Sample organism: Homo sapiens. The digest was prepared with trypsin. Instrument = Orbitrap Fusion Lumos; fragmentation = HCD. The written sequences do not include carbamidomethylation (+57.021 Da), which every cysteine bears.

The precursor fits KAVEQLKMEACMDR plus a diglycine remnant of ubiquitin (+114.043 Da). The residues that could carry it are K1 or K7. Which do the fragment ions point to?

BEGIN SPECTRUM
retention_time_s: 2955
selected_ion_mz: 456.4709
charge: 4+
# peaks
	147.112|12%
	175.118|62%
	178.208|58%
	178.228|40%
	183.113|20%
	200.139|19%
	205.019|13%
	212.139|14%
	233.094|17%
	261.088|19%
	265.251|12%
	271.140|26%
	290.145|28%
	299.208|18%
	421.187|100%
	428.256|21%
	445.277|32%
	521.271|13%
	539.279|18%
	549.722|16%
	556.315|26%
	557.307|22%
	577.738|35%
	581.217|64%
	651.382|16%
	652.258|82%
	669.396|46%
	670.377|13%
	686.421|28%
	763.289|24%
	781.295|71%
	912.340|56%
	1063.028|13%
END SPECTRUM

b5 at 556.315, y8^2+ at 577.738 and b6 at 669.396 can be matched with the modification on K7, but not with it on K1. The peptide is KAVEQLK(gg)MEACMDR, with the modification on K7.

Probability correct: 99%
Identified fragments: 421.187 y3 | 652.258 y5 | 781.295 y6 | 581.217 y4 | 175.118 y1 | 912.340 y7 | 669.396 b6 | 577.738 y8^2+ | 290.145 y2 | 556.315 b5 | 763.289 y6-H2O | 428.256 b4 | 183.113 b2-NH3 | 200.139 b2 | 299.208 b3 | 539.279 b5-NH3 | 651.382 b6-H2O